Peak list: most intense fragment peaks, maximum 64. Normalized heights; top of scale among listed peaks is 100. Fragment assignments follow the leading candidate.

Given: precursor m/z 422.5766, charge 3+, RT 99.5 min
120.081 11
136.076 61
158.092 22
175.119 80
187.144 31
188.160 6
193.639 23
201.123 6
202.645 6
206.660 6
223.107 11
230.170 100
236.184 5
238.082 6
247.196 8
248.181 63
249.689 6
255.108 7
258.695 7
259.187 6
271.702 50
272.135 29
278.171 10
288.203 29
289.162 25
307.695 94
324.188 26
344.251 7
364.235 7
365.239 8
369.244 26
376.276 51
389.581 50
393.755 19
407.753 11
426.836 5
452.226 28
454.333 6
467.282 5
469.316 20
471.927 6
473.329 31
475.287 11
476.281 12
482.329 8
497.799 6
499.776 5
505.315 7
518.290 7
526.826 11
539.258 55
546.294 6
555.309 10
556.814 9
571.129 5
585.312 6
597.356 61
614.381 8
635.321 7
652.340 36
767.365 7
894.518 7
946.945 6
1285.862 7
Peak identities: 175.119 y1; 289.162 y2; 452.226 y3; 539.258 y4; 652.340 y5; 767.365 y6; 193.639 b1^2; 614.381 b3; 307.695 b3^2; 364.235 b4^2; 407.753 b5^2; 158.092 y1-NH3; 272.135 y2-NH3; 482.329 b2-NH3; 597.356 b3-NH3; 201.123 internal LS; 136.076 immonium Y; 230.170 cleaved tag
Proposed peptides:
  (tmt)-RLDLSYNR | confident
Modifications: a TMT 6/10/11-plex tag on the N-terminus; Molecular formula: C52[13C]4H93N16[15N]O16; Bonds covered: 7 of 7; Source protein: Amphoterin-induced protein 2 (AMIGO2, Q86SJ2); Position in protein: 72-79; Species: Homo sapiens

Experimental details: Source organism: Homo sapiens. Recorded for this sample: material: lung tissue; clinical group: never-smoker lung adenocarcinoma without EGFR or ALK alteration; extract: tryptic peptides, high-pH reversed-phase fraction, global proteome; fraction: 2. The digesting enzyme was trypsin. Recorded with HCD fragmentation (instrument: Q Exactive).